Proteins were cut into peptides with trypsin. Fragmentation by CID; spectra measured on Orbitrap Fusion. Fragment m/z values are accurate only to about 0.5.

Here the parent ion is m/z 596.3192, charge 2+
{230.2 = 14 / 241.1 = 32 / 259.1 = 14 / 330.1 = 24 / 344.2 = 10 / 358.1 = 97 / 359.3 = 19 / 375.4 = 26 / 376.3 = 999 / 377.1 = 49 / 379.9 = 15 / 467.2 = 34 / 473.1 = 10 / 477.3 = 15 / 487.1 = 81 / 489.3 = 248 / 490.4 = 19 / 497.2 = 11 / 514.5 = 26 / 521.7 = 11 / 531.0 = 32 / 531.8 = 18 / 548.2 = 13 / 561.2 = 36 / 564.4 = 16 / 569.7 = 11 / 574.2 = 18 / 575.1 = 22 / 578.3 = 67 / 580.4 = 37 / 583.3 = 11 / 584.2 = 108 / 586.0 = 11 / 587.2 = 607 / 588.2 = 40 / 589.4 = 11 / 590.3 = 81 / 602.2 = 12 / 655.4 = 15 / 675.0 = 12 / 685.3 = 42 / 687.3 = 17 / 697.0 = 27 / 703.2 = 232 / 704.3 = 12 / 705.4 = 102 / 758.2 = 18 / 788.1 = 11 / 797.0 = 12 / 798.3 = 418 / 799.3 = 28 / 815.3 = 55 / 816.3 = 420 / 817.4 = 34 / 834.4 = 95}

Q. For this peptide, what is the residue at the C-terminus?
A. Lysine (K).

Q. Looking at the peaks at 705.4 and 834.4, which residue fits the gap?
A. The match is glutamate (E): gap 129.0, residue mass 129.0.

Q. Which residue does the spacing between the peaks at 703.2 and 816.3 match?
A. Delta = 113.1; match: leucine or isoleucine (L/I) (residue mass 113.1).

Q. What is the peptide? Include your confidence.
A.
  [Acetyl]-SEVEDTLK[TMT6plex] (99%)

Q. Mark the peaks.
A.
  241.1 b2-H2O
  330.1 a3
  358.1 b3
  376.3 y1
  377.1 y1 isotope
  467.2 y6++
  487.1 b4
  489.3 y2
  490.4 y2 isotope
  584.2 b5-H2O
  587.2 p-H2O++
  590.3 y3
  685.3 b6-H2O
  703.2 b6
  704.3 b6 isotope
  705.4 y4
  798.3 b7-H2O
  816.3 b7
  834.4 y5

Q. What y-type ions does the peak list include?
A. y1, y2, y3, y4, y5 and y6.

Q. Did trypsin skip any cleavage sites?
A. The peptide contains none.

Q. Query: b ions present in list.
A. b3, b4, b6 and b7.

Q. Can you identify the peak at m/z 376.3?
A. m/z 376.3, ion y1, the last residue (K), charge 1+.